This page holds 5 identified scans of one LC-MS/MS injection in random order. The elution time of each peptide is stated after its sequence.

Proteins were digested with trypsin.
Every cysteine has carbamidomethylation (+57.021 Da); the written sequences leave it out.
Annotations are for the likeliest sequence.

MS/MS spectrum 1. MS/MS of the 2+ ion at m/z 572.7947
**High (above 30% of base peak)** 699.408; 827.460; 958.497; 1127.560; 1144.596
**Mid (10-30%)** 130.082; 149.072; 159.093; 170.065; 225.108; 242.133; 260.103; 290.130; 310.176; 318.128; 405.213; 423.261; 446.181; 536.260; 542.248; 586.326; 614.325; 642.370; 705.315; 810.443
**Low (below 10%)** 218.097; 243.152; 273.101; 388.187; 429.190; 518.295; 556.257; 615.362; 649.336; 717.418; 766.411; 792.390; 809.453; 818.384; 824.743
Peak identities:
310.176 → y2 +YK
423.261 → y3 +I
586.326 → y4 +Y
699.408 → y5 +L
827.460 → y6 +Q
958.497 → y7 +M
318.128 → b2 +WM
446.181 → b3 +Q
810.443 → y6-NH3
542.248 → b4-NH3
705.315 → b5-NH3
818.384 → b6-NH3
290.130 → a2
405.213 → internal QLY
518.295 → internal QLYI
159.093 → Imm-W
Putative IDs:
  WMQLYIYK, secure, 99%
RT (min): 51.3

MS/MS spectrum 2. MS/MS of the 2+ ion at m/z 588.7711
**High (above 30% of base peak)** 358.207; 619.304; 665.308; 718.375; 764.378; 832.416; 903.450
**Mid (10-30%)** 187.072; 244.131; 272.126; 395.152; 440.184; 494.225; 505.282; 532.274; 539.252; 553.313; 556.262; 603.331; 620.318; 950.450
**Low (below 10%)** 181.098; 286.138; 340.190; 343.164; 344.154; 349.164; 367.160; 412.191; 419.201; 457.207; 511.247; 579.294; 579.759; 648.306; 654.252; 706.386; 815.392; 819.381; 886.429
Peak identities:
358.207 → y4
505.282 → y5 +F
665.308 → y6 +C
764.378 → y7 +V
950.450 → y9 +GE
244.131 → y3-NH3
395.152 → b4-H2O
494.225 → b5-H2O
654.252 → b6-H2O
579.759 → parent-H2O++
286.138 → internal GEV
Putative IDs:
  EPGEVCFPGGK, secure, 99%
RT (min): 31.0

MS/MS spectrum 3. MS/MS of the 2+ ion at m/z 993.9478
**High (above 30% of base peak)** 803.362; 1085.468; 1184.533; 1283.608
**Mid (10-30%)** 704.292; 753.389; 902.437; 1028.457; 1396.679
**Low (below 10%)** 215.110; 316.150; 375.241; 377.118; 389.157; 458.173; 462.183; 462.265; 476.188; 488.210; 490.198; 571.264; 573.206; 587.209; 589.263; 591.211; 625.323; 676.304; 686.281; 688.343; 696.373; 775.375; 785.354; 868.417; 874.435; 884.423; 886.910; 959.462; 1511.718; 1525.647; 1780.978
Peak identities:
375.241 → y3 +TVR
462.265 → y4 +S
625.323 → y5 +Y
696.373 → y6 +A
753.389 → y7 +G
868.417 → y8 +D
1028.457 → y9 +C
1085.468 → y10 +G
1184.533 → y11 +V
1283.608 → y12 +V
1396.679 → y13 +L
1511.718 → y14 +D
886.910 → y16++ +TC
316.150 → b3 +DVT
476.188 → b4 +C
591.211 → b5 +D
704.292 → b6 +L
803.362 → b7 +V
902.437 → b8 +V
959.462 → b9 +G
1525.647 → b14
458.173 → b4-H2O
573.206 → b5-H2O
686.281 → b6-H2O
785.354 → b7-H2O
884.423 → b8-H2O
874.435 → a8
490.198 → internal TCDL
Putative IDs:
  DVTCDLVVGCDGAYSTVR, secure, 99%
RT (min): 48.8

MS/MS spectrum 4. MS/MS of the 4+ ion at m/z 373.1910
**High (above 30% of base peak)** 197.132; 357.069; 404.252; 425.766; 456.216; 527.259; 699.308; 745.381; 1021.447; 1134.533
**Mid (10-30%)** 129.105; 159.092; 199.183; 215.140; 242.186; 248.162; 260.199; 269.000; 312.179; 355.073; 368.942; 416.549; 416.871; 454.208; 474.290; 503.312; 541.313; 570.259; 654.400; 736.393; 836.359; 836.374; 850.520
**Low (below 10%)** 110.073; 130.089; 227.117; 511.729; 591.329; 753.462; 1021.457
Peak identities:
312.179 → y2 +HR
570.259 → y4 +EE
699.308 → y5 +E
836.359 → y6 +H
454.208 → y7++ +A
1021.447 → y8 +N
1134.533 → y9 +L
416.549 → y10+++ +I
215.140 → a2
110.073 → Imm-H
Putative IDs:
  EIILNAHEEEHR, secure, 99%
Further peaks fit a co-eluting peptide: NGPPVIHSGIK [z=3] - y2 260.199, y4 404.252, y5 541.313, y6 654.400, y7 753.462, y8 850.520
RT (min): 19.4

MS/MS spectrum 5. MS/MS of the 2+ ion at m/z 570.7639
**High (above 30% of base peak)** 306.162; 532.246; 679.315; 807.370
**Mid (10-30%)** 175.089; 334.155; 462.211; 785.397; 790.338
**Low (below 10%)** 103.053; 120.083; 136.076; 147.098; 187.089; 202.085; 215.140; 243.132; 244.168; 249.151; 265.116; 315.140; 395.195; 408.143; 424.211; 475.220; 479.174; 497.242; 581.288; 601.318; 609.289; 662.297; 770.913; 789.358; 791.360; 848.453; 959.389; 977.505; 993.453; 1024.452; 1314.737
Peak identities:
475.220 → y4
532.246 → y5 +G
679.315 → y6 +F
807.370 → y7 +Q
993.453 → y8 +W
334.155 → b2 +FW
462.211 → b3 +Q
609.289 → b4 +F
662.297 → y6-NH3
789.358 → y7-H2O
790.338 → y7-NH3
306.162 → a2
581.288 → a4
120.083 → Imm-F
Putative IDs:
  FWQFGGNER, secure, 99%
RT (min): 40.4